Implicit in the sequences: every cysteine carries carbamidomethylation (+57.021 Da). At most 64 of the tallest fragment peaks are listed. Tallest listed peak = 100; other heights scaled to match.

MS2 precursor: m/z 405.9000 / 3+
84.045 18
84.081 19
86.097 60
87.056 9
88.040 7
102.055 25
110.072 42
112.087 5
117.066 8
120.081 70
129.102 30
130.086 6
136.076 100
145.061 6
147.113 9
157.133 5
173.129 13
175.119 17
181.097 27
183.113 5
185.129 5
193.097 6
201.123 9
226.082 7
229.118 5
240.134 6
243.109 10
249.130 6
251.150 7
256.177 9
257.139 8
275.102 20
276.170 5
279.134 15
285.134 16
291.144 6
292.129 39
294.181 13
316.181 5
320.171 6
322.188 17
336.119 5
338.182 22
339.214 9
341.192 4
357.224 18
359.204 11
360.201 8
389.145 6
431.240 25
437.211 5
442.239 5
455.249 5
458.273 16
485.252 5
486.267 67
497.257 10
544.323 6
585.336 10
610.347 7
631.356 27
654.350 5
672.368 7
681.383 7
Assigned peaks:
y1 +K	147.11
y2 +F	294.18
y3 +H	431.24
y4 +I	544.32
y5 +S	631.36
y5(2+)	316.18
b2 +RV	256.18
b3 +T	357.22
b4 +E	486.27
b5 +V	585.34
b6 +S	672.37
y1-H2O	129.10
y1-NH3	130.09
y2-H2O	276.17
b2-NH3(2+)	120.08
b3-H2O	339.21
a4	458.27
internal-SIH-H2O	320.17
internal-SIH	338.18
internal-SIHF	485.25
Imm-E-H2O	84.05
Imm-K-NH3	84.08
Imm-L/I	86.10
Imm-E	102.06
Imm-H	110.07
Imm-R-NH3	112.09
Potential peptides:
1. RVTEVSIHFK (99%)
Molecular formula: C55H90N16O15; Calculated monoisotopic mass: 1214.6772 Da; Precursor error: +0.8 ppm; Intensity explained: 54%; Bond coverage: 8 of 9; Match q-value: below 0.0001; Stretches of unproven order: R1-V2

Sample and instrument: Sample origin: Myxococcus xanthus DK 1622. Sample details: strain: DK1622 derivative. Protease used: trypsin. The spectra were recorded on Q Exactive.